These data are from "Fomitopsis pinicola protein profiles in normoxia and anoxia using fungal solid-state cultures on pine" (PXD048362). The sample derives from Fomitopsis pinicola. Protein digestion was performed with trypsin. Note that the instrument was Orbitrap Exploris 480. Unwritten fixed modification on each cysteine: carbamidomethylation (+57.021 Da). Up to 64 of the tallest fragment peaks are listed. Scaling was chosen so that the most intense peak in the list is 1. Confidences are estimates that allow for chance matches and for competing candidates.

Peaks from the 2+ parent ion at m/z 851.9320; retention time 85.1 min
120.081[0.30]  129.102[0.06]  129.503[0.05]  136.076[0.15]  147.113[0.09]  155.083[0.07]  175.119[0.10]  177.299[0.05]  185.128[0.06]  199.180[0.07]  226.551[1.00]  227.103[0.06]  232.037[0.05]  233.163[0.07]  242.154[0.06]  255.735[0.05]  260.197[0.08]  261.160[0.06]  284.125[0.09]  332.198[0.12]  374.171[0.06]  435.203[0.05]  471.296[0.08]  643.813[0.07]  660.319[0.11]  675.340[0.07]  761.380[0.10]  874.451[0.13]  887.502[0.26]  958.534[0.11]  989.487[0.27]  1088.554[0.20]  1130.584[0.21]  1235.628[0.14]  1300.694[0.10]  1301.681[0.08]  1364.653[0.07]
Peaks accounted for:
175.119	y1
660.319	y6
761.380	y7
874.451	y8
989.487	y9
1088.554	y10
1235.628	y11
1364.653	y12
185.128	b2
242.154	b3
284.125	int(GPE)
374.171	int(PEF)
120.081	imm(F)
Proposed peptide: ALGPEFVDITWNAGGR 0.99
Modifications: none
Error: +1.2 ppm
Intensity explained: 36%
Protein match: MTHFR SAM-binding regulatory domain-containing protein (FOMPIDRAFT_1023440, S8E8Z4)
Location: 43-58
Measured neutral mass: 1701.849 Da
Probable second peptide in the scan: FLAAGIGDALATNLEAR, charge 2, m/z 851.96; its peaks: b2 261.160, b3 332.198, y8 887.502, y9 958.534, y11 1130.584, y13 1300.694